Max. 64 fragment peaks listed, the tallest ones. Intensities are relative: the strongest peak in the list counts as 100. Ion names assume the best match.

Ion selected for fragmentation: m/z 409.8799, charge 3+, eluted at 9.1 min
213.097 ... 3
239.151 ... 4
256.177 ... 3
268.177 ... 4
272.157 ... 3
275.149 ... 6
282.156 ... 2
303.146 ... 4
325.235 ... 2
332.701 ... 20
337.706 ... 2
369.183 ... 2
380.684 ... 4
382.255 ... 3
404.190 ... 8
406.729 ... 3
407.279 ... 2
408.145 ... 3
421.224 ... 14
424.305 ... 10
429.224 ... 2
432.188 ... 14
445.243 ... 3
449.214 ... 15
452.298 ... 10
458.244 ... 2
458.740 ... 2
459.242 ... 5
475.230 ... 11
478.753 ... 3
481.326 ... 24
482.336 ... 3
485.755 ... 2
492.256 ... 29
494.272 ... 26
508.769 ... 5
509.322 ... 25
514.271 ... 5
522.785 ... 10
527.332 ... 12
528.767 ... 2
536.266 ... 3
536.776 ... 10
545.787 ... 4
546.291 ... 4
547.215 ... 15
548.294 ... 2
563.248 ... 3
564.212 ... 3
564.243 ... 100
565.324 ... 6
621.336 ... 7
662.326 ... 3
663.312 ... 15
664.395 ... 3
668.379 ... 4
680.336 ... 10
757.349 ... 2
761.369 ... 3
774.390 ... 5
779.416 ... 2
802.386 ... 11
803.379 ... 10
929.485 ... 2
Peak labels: y2 at 213.097 | int(VR) at 256.177 | b2-17 at 303.146 | y6^2 at 332.701 | int(YED) at 408.145 | a3 at 421.224 | b3-17 at 432.188 | b3 at 449.214 | int(VRPV) at 452.298 | b7^2 at 458.740 | y9^2 at 536.266 | b9^2 at 536.776 | b4-17 at 547.215 | y5-17 at 548.294 | b4 at 564.243 | y5 at 565.324 | b5 at 663.312 | y6 at 664.395 | y7 at 779.416 | b6-17 at 802.386
First choice: RYEDVRPVGH [0.99]
Mods: none; Chemical formula: C53H82N18O16; Precursor error: +1.8 ppm; Share of listed intensity explained: 47%; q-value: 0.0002; Order taken from the database: Y2-E3, R6-P7

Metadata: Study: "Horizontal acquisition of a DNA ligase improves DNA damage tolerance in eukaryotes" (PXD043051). The sample analysed here came from Adineta vaga. Recorded for this sample: material: whole animal soluble protein extract. The proteins underwent trypsin digestion. The instrument in this experiment was timsTOF Pro.